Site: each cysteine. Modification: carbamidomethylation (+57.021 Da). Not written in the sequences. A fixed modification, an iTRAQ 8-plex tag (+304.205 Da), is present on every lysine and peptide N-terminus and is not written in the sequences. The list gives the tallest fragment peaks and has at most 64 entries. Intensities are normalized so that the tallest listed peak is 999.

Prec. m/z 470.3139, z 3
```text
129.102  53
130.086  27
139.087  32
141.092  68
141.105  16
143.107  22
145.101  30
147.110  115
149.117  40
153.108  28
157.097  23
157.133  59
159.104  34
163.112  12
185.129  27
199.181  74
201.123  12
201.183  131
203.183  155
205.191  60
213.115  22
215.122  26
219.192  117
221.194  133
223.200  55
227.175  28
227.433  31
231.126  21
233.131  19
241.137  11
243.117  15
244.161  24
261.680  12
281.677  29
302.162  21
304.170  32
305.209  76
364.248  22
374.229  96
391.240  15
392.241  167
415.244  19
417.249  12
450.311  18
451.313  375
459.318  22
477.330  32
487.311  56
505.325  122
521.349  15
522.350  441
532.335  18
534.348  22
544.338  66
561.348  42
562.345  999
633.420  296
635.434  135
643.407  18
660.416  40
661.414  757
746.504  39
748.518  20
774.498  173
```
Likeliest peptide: SLGVILAK - 0.99
Elemental formula: C51[13C]14H117N15[15N]2O16; Theoretical neutral mass: 1407.9275 Da; Error: -5.4 ppm; Explained intensity: 71%; Backbone bonds with an ion: 7 of 7; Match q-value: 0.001
Ion assignments:
| m/z | ion |
|---|---|
| 129.102 | int GV-28 |
| 157.097 | int GV |
| 157.133 | int LA-28 |
| 185.129 | int LA |
| 199.181 | int IL-28 |
| 227.175 | int IL |
| 261.680 | y(2)(2+) |
| 305.209 | cleaved tag |
| 364.248 | a(1) |
| 392.241 | b(1) |
| 451.313 | y(1) |
| 477.330 | a(2) |
| 487.311 | b(2)-18 |
| 505.325 | b(2) |
| 522.350 | y(2) |
| 534.348 | a(3) |
| 544.338 | b(3)-18 |
| 562.345 | b(3) |
| 633.420 | a(4) |
| 635.434 | y(3) |
| 643.407 | b(4)-18 |
| 661.414 | b(4) |
| 746.504 | a(5) |
| 748.518 | y(4) |
| 774.498 | b(5) |

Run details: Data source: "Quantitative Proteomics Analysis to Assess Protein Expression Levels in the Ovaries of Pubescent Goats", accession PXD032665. The sample was obtained from Capra hircus. Experimental condition: strain: Anhui white goat; material: ovary; itraq mix: prepubertal and pubertal ovaries. Digestion: trypsin. Spectra from Q Exactive HF.